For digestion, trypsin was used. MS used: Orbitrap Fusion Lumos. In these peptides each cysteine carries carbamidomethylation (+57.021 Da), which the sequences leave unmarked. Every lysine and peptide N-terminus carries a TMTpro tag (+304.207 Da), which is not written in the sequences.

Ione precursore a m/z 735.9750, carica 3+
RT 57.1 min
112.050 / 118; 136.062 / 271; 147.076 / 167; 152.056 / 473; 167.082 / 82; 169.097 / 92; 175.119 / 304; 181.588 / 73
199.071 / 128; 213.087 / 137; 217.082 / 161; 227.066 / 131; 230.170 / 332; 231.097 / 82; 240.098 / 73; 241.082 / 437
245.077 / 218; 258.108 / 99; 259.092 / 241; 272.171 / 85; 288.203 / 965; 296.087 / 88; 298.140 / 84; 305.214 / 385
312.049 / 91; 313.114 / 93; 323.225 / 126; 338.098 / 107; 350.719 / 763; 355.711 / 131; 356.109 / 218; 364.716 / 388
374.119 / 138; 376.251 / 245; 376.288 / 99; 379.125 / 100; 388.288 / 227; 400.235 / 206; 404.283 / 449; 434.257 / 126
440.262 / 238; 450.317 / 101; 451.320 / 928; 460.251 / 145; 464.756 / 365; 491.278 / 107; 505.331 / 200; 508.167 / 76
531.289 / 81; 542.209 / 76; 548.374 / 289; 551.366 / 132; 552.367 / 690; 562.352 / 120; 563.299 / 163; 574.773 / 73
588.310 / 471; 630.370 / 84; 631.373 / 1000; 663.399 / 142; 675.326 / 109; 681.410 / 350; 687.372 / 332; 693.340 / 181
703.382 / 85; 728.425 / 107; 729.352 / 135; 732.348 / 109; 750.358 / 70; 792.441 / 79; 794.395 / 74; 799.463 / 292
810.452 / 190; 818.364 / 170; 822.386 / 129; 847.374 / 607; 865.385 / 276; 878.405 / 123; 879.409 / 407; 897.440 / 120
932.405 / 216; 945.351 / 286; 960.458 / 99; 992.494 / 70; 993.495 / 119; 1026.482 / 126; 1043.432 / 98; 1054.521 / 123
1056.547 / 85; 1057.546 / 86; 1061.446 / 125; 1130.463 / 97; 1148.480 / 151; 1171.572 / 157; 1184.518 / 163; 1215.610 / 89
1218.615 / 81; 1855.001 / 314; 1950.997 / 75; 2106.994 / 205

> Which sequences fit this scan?
ADS(+79.97)DGDLSENDDGAGDLR 0.95; or ADSDGDLS(+79.97)ENDDGAGDLR 0.05
Same sequence; the site is what is uncertain.

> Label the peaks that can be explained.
{"y2": 288.203, "b6-H3PO4": 847.374, "y6": 588.310, "whole tag": 305.214, "y1": 175.119, "b6": 945.351, "b1": 376.251, "y9": 932.405, "y8": 818.364, "y11": 1148.480, "y4": 460.251, "y10": 1061.446, "b5-H3PO4": 732.348, "b4-H3PO4": 675.326, "b2": 491.278, "b7-H3PO4": 960.458, "y10-H2O": 1043.432, "y11-H2O": 1130.463, "y5": 531.289}

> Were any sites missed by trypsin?
Zero missed sites.